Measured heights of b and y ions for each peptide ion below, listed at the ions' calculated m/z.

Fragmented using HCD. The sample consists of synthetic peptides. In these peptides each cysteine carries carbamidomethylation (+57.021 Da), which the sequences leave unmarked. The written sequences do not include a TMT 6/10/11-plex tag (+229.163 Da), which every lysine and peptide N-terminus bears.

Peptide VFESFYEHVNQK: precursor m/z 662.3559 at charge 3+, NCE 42
• [329.239,529] b1
• [376.276,999] y1
• [427.756,100] y5^2+
• [476.307,250] b2
• [492.277,20] y6^2+
• [504.334,330] y2
• [605.350,460] b3
• [618.377,919] y3
• [634.811,100] b8^2+
• [692.382,759] b4
• [717.446,390] y4
• [839.450,669] b5
• [854.505,90] y5
• [983.547,40] y6
• [1002.513,280] b6
• [1131.556,330] b7

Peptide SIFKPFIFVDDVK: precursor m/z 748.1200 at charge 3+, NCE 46
• [317.202,999] b1
• [376.276,679] y1
• [430.286,769] b2
• [467.810,559] b4^2+
• [475.344,879] y2
• [516.336,80] b5^2+
• [577.355,609] b3
• [589.871,460] b6^2+
• [590.371,609] y3
• [646.413,200] b7^2+
• [705.398,260] y4
• [719.947,50] b8^2+
• [769.481,20] b9^2+
• [804.466,150] y5
• [826.994,30] b10^2+
• [884.508,30] b11^2+
• [934.613,140] b4
• [951.535,160] y6
• [1031.665,10] b5
• [1064.619,40] y7
• [1178.734,40] b6
• [1211.687,20] y8
• [1308.740,90] y9

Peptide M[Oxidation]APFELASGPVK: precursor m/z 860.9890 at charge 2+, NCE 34
• [376.276,999] y1
• [377.206,679] b1
• [448.243,599] b2
• [475.344,30] y2
• [545.295,30] b3
• [572.397,639] y3
• [629.418,799] y4
• [637.371,50] y10^2+
• [672.890,40] y11^2+
• [692.364,30] b4
• [716.450,879] y5
• [787.488,659] y6
• [821.406,210] b5
• [900.572,350] y7
• [934.491,80] b6
• [1005.528,80] b7
• [1029.614,200] y8
• [1092.560,50] b8
• [1176.683,90] y9
• [1273.735,400] y10
• [1344.772,120] y11

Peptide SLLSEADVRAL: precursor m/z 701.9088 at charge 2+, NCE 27
• [203.139,10] y2
• [317.202,30] b1
• [359.240,10] y3
• [430.286,40] b2
• [458.309,999] y4
• [543.370,50] b3
• [600.843,100] b9^2+
• [630.402,20] b4
• [636.361,60] b10^2+
• [644.373,50] y6
• [759.445,50] b5
• [830.482,10] b6
• [860.447,30] y8
• [945.509,649] b7
• [973.531,20] y9
• [1044.578,20] b8
• [1086.615,10] y10

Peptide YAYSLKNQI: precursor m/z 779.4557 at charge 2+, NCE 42
• [260.160,10] y2
• [374.203,20] y3
• [393.234,999] b1
• [464.271,849] b2
• [592.858,140] b6^2+
• [627.334,539] b3
• [649.879,130] b7^2+
• [713.908,40] b8^2+
• [714.366,619] b4
• [731.461,260] y4
• [827.450,170] b5
• [931.577,120] y6
• [1094.641,80] y7
• [1165.678,90] y8
• [1184.708,10] b6

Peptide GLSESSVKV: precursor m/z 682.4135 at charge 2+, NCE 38
• [287.192,899] b1
• [400.276,769] b2
• [475.344,999] y2
• [487.308,380] b3
• [574.413,270] y3
• [616.350,659] b4
• [623.874,829] b8^2+
• [661.445,300] y4
• [703.382,400] b5
• [748.477,490] y5
• [790.414,549] b6
• [877.519,160] y6
• [889.483,400] b7
• [964.551,350] y7
• [1077.635,90] y8

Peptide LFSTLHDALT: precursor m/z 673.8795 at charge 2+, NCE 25
• [464.776,100] b6^2+
• [522.290,390] b7^2+
• [556.273,40] y5
• [557.808,999] b8^2+
• [614.350,679] b9^2+
• [678.402,20] b4
• [791.486,70] b5
• [928.545,20] b6
• [1043.572,20] b7

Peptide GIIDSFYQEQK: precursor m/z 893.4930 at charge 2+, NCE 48
• [287.192,999] b1
• [376.276,200] y1
• [400.276,589] b2
• [504.334,110] y2
• [513.360,180] b3
• [628.387,739] b4
• [633.377,40] y3
• [715.419,290] b5
• [761.435,30] y4
• [862.487,100] b6
• [924.499,20] y5
• [1025.551,30] b7

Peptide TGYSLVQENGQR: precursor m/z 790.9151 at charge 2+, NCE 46
• [175.119,639] y1
• [303.178,60] y2
• [331.218,250] b1
• [360.199,120] y3
• [388.239,320] b2
• [474.242,270] y4
• [551.303,480] b3
• [603.284,70] y5
• [638.335,999] b4
• [731.343,70] y6
• [751.419,480] b5
• [830.411,70] y7
• [850.487,130] b6
• [943.496,30] y8
• [978.546,40] b7
• [1030.528,40] y9
• [1193.591,20] y10
• [1250.612,30] y11

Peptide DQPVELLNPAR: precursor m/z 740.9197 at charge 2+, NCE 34
• [175.119,571] y1
• [343.209,285] y3
• [345.197,999] b1
• [473.256,999] b2
• [669.377,143] b4
• [683.420,285] y6
• [798.419,571] b5
• [911.504,428] b6
• [1008.584,714] y9
• [1024.588,285] b7
• [1136.642,428] y10
• [1138.631,428] b8

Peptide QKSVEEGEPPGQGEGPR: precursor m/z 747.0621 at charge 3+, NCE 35
• [175.119,190] y1
• [329.193,260] y3
• [358.247,70] b2^2+
• [399.199,140] y8^2+
• [401.763,120] b3^2+
• [447.725,529] y9^2+
• [451.297,130] b4^2+
• [515.257,50] y5
• [515.818,280] b5^2+
• [580.340,240] b6^2+
• [608.851,330] b7^2+
• [673.372,999] b8^2+
• [700.337,150] y7
• [721.898,190] b9^2+
• [797.390,380] y8
• [894.443,999] y9
• [941.479,90] y16^2+
• [955.997,90] b14^2+
• [984.507,50] b15^2+
• [1033.034,60] b16^2+
• [1080.507,210] y11
• [1209.549,120] y12
• [1216.694,60] b7
• [1338.592,110] y13
• [1345.736,320] b8

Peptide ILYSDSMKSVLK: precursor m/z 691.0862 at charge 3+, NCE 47
• [343.254,999] b1
• [376.276,549] y1
• [456.338,500] b2
• [489.360,320] y2
• [516.863,30] y5^2+
• [582.383,20] y6^2+
• [588.428,90] y3
• [619.402,130] b3
• [625.899,50] y7^2+
• [675.460,180] y4
• [683.412,20] y8^2+
• [698.899,20] b8^2+
• [706.434,50] b4
• [726.928,20] y9^2+
• [742.415,20] b9^2+
• [808.460,20] y10^2+
• [821.461,240] b5
• [908.493,100] b6
• [1039.533,40] b7